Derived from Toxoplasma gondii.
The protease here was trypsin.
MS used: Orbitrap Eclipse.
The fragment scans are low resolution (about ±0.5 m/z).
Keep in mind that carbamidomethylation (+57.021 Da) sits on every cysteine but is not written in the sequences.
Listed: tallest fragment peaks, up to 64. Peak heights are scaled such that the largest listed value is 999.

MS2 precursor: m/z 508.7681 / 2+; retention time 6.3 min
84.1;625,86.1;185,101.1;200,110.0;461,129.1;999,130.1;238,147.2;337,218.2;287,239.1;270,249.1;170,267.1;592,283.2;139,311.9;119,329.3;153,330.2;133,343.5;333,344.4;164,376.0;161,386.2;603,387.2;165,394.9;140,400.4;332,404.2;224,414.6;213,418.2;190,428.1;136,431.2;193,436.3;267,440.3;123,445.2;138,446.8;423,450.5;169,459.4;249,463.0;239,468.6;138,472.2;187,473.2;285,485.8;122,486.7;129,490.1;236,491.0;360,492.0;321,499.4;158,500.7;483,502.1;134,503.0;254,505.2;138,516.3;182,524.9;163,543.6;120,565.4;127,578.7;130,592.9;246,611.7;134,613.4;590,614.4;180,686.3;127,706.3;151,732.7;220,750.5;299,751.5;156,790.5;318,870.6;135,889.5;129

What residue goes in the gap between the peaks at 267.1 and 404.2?
The interval measures 137.1 and matches histidine (H), residue mass 137.1.

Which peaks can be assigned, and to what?
86.1 = imm L/I; 129.1 = y1-H2O; 147.2 = y1; 218.2 = y2; 239.1 = a2; 249.1 = b2-H2O; 267.1 = b2; 376.0 = y7^2+; 386.2 = b3-H2O; 387.2 = b3-H2O M+1; 400.4 = b7^2+; 404.2 = b3; 440.3 = y8^2+; 459.4 = y4; 516.3 = y5; 613.4 = y6; 614.4 = y6 M+1; 686.3 = b6; 750.5 = y7; 751.5 = y7 M+1; 870.6 = b8

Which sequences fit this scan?
HEHPGQLAK
Assignment confidence: 0.99

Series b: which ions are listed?
b2, b3, b6, b7 and b8.

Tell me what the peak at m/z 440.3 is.
The peak at m/z 440.3 is y8^2+: the last 8 residues (EHPGQLAK), charge 2+.

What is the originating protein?
Uncharacterized protein (TGME49_275650, S8GTL7), residues 210 to 218.